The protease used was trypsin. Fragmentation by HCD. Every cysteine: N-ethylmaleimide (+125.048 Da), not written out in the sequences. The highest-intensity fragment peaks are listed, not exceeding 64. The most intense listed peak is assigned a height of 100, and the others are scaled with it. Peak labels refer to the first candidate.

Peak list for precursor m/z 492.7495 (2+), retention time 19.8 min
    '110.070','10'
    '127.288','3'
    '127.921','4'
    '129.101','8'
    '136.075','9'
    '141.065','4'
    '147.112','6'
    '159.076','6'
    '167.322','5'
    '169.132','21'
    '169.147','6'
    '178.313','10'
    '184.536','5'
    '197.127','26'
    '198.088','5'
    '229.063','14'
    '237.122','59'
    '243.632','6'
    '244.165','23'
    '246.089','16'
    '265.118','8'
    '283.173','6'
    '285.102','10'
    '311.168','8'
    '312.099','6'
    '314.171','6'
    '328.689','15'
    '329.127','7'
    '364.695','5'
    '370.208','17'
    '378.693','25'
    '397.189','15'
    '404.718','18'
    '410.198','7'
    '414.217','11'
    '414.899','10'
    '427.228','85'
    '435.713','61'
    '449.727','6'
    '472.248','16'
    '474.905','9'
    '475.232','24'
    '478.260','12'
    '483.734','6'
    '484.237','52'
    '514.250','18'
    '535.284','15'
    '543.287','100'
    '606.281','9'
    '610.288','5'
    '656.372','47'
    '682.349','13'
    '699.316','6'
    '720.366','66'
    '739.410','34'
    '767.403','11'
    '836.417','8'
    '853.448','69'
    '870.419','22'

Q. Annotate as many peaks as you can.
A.
y1-H2O 129.101
y1 147.112
T[-18.0106]I-CO internal 169.132
T[-18.0106]I internal 197.127
NT[-18.0106] internal 198.088
b2-NH3 229.063
y2 244.165
b2 246.089
NT[-18.0106]I internal 311.168
b3-NH3 312.099
y6++ 328.689
b3 329.127
y7++ 370.208
y8++ 427.228
y4 472.248
precursor-NH3++ 484.237
y5 543.287
y6 656.372
y7 739.410
y8-NH3 836.417
y8 853.448

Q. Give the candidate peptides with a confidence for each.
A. MNT[-18.0106]IANNPK [90%]